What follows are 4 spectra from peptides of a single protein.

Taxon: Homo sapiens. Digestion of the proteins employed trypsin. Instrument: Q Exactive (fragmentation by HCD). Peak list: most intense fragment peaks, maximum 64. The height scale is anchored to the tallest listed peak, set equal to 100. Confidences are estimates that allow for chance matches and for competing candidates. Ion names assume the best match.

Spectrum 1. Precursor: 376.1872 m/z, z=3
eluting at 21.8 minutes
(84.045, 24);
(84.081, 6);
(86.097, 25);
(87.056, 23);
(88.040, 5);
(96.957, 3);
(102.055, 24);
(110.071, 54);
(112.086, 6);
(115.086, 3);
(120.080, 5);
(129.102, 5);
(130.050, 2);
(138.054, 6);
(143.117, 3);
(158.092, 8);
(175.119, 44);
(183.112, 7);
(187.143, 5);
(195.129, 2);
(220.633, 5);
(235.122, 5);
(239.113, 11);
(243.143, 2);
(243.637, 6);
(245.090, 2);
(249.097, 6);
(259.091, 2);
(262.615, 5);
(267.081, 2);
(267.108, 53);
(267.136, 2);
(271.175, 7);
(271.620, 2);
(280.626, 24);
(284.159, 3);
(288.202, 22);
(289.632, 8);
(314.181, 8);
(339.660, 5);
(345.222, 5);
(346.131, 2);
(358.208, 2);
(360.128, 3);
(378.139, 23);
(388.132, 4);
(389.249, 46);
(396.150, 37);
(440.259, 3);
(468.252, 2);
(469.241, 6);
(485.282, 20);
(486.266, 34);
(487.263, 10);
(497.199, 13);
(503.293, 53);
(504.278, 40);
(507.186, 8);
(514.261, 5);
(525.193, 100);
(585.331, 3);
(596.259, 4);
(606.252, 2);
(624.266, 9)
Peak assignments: y1 +R at 175.119 | y2 +L at 288.202 | y3 +T at 389.249 | y3^2 at 195.129 | y4 +N at 503.293 | b2 +HE at 267.108 | b3 +E at 396.150 | b4 +E at 525.193 | b5 +V at 624.266 | y1-NH3 at 158.092 | y2-NH3 at 271.175 | y4-H2O at 485.282 | y4-NH3 at 486.266 | y4-H2O^2 at 243.143 | y4-NH3^2 at 243.637 | y5-NH3 at 585.331 | b2-H2O at 249.097 | b3-H2O at 378.139 | b4-H2O at 507.186 | b5-H2O at 606.252 | a2 at 239.113 | a4 at 497.199 | internal-EE at 259.091 | internal-EEE at 388.132 | immonium E-H2O at 84.045 | immonium L/I at 86.097 | immonium N at 87.056 | immonium E at 102.055 | immonium H at 110.071 | immonium R-NH3 at 112.086
Candidate: HEEEVNTLR
Posterior probability: 99%

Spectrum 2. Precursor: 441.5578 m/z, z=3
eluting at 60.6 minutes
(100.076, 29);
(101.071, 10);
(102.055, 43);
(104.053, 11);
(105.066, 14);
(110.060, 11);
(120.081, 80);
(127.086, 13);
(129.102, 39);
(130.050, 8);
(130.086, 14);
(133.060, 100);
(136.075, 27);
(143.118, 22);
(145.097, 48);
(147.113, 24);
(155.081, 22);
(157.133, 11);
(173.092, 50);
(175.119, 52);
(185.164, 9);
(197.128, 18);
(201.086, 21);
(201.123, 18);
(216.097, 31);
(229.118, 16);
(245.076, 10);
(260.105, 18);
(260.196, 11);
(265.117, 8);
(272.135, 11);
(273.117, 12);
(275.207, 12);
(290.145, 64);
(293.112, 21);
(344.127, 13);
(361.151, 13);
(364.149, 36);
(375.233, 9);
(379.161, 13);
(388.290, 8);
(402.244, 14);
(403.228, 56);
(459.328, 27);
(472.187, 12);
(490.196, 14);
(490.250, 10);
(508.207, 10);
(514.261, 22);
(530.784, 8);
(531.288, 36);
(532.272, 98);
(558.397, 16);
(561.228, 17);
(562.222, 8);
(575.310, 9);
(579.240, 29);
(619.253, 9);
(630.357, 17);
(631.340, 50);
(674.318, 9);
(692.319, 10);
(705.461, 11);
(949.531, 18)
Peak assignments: y1 +R at 175.119 | y2 +N(+0.98) at 290.145 | y3 +I at 403.228 | y4 +E at 532.272 | y5 +V at 631.340 | b2 +SQ at 216.097 | b3 +Y at 379.161 | b4 +E at 508.207 | b5 +A at 579.240 | b6 +L at 692.319 | y2-H2O at 272.135 | y2-NH3 at 273.117 | y4-H2O at 514.261 | b3-H2O at 361.151 | b4-H2O at 490.196 | b5-H2O at 561.228 | b6-H2O at 674.318 | internal-YEA at 364.149 | immonium Q at 101.071 | immonium E at 102.055 | immonium Y at 136.075
Candidate: SQYEALVEIN(+0.98)R
Posterior probability: 99%

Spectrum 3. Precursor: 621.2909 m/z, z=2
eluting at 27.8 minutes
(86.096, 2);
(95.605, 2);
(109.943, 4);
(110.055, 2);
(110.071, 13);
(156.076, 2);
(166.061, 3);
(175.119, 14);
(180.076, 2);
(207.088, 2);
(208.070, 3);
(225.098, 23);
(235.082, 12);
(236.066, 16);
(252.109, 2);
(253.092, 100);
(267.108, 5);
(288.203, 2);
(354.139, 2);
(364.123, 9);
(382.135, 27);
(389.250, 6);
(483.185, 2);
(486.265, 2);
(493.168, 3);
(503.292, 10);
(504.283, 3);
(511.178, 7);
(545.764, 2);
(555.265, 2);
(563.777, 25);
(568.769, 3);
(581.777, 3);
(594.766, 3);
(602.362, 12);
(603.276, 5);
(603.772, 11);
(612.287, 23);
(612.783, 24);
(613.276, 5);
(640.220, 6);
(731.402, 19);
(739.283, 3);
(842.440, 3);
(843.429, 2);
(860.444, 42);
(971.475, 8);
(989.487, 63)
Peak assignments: y1 +R at 175.119 | y2 +L at 288.203 | y3 +T at 389.250 | y4 +N at 503.292 | y5 +V at 602.362 | y6 +E at 731.402 | y7 +E at 860.444 | y8 +E at 989.487 | y9^2 +H at 563.777 | b2 +N(+0.98)H at 253.092 | b3 +E at 382.135 | b4 +E at 511.178 | b5 +E at 640.220 | b6 +V at 739.283 | y4-NH3 at 486.265 | y7-H2O at 842.440 | y8-H2O at 971.475 | y9-NH3^2 at 555.265 | b2-H2O at 235.082 | b2-NH3 at 236.066 | b3-H2O at 364.123 | b4-H2O at 493.168 | a2 at 225.098 | a3 at 354.139 | a4 at 483.185 | p-H2O^2 at 612.287 | p-NH3^2 at 612.783 | internal-HE at 267.108 | immonium L/I at 86.096 | immonium H at 110.071
Candidate: N(+0.98)HEEEVNTLR
Posterior probability: 99%

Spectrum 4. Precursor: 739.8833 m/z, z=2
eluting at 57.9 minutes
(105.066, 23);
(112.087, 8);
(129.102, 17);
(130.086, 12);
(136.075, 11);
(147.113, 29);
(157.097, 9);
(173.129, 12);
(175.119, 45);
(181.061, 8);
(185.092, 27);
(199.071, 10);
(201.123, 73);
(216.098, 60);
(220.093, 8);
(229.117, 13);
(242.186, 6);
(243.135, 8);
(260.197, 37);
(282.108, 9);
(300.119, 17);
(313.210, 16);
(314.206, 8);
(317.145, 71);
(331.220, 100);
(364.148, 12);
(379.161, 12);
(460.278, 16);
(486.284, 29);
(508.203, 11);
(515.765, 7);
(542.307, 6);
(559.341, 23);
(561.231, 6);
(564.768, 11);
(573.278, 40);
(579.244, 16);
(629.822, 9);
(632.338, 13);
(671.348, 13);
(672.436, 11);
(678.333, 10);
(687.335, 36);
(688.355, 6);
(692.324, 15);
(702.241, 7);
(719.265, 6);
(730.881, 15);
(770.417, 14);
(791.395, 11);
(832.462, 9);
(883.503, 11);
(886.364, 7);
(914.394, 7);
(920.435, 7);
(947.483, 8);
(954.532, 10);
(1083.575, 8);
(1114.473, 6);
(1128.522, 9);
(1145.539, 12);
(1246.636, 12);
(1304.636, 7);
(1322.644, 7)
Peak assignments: y1 +R at 175.119 | y2 +R at 331.220 | y8^2 at 486.284 | y10^2 +YE at 632.338 | b2 +SQ at 216.098 | b3 +Y at 379.161 | b4 +E at 508.203 | b5 +A at 579.244 | b6 +L at 692.324 | b7 +V at 791.395 | b8 +E at 920.435 | b11 +IN(+0.98)R at 1304.636 | y2-H2O at 313.210 | y4-NH3 at 542.307 | y5-NH3 at 671.348 | y6-NH3 at 770.417 | y7-NH3 at 883.503 | y8-NH3 at 954.532 | y9-NH3 at 1083.575 | y10-NH3 at 1246.636 | b2-NH3 at 199.071 | b5-H2O at 561.231 | p-H2O^2 at 730.881 | internal-VE-CO at 201.123 | internal-VE at 229.117 | internal-EI at 243.135 | internal-YEA at 364.148 | immonium R-NH3 at 112.087 | immonium Y at 136.075
Candidate: SQYEALVEIN(+0.98)RR
Posterior probability: 99%

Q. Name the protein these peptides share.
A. Keratin, type I cuticular Ha4 (KRT34, O76011).

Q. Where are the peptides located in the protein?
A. NHEEEVNTLR (193-202), HEEEVNTLR (194-202), SQYEALVEINR (230-240), SQYEALVEINRR (230-241).

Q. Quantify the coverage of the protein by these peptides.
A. 22 of 394 residues (6%).